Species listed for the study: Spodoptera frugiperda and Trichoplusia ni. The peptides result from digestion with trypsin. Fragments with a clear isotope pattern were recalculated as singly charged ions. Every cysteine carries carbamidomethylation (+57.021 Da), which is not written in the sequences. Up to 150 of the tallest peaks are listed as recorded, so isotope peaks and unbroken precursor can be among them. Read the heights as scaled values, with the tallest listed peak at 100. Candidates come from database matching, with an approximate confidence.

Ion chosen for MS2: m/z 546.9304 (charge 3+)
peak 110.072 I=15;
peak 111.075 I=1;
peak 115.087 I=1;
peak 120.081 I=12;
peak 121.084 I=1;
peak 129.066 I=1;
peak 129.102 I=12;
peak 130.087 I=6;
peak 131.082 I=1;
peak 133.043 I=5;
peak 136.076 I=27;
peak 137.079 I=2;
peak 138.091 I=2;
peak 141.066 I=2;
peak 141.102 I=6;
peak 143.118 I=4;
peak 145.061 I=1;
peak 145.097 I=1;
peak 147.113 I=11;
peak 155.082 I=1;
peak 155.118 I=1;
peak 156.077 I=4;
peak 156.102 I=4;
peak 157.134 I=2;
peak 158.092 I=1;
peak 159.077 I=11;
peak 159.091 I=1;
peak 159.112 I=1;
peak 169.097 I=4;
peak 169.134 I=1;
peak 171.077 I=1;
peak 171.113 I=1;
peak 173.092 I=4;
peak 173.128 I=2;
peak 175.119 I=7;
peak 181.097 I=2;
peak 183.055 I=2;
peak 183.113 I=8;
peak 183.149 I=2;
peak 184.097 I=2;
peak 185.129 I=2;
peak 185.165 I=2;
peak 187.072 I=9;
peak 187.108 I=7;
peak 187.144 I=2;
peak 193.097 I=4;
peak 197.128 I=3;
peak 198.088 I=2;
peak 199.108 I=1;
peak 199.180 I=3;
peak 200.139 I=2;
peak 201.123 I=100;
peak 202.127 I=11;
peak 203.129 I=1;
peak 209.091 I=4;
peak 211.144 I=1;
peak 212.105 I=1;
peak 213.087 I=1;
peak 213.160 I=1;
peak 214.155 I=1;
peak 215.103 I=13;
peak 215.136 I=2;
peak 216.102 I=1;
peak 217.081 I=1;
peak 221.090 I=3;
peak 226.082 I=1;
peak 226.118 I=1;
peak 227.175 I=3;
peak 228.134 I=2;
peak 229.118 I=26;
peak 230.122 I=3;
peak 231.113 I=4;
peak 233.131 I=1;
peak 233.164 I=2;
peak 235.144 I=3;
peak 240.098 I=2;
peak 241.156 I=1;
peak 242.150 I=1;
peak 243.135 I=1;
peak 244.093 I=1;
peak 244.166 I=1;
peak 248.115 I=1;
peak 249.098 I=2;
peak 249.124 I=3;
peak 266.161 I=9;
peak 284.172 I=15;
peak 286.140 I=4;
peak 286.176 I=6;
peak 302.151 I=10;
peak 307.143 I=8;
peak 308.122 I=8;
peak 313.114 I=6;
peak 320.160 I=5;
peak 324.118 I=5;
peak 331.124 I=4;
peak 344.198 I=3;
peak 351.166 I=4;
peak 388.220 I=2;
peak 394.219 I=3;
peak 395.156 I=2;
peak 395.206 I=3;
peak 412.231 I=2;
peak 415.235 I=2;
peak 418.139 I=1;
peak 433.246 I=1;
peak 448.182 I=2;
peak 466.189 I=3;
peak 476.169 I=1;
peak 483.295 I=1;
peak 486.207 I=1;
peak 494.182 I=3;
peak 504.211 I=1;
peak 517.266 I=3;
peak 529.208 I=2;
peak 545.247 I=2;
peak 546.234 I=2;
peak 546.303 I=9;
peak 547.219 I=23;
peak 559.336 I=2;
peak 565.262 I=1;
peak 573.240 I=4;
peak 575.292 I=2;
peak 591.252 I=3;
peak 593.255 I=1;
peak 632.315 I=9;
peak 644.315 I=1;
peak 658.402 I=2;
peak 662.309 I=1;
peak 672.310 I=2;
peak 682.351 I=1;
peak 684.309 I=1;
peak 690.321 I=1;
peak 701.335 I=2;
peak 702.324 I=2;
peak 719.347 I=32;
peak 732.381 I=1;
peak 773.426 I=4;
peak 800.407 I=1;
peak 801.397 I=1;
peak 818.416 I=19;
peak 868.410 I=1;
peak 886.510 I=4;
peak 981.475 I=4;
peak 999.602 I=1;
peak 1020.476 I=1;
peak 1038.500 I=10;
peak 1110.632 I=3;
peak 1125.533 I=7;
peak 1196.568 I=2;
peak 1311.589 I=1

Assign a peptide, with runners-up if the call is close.
DLVDASGYVSGYQHK, 99%

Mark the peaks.
imm. H: 110.072
imm. H isotope: 111.075
y1-H2O: 129.102
y1-NH3: 130.087
int(AS-CO): 131.082
imm. Y: 136.076
imm. Y isotope: 137.079
int(AS-H2O): 141.066
int(SG): 145.061
y1: 147.113
int(AS): 159.077
int(VS-CO): 159.112
int(VS-H2O): 169.097
int(LV-CO): 185.165
int(DA): 187.072
int(VS): 187.108
int(GY-CO): 193.097
a2: 201.123
a2 isotope: 202.127
a2 2nd isotope: 203.129
int(LV): 213.160
int(VD): 215.103
int(GY): 221.090
b2: 229.118
b2 isotope: 230.122
y2-H2O: 266.161
y2: 284.172
int(VDA): 286.140
int(SGY): 308.122
int(GYV): 320.160
int(DASG): 331.124
y3-H2O: 394.219
y3-NH3: 395.206
y3: 412.231
int(GYQH): 486.207
y4: 575.292
y5: 632.315
y6-H2O: 701.335
y6-NH3: 702.324
y6: 719.347
y7-H2O: 800.407
y7: 818.416
y8: 981.475
y9: 1038.500
y10: 1125.533
y11: 1196.568
y12: 1311.589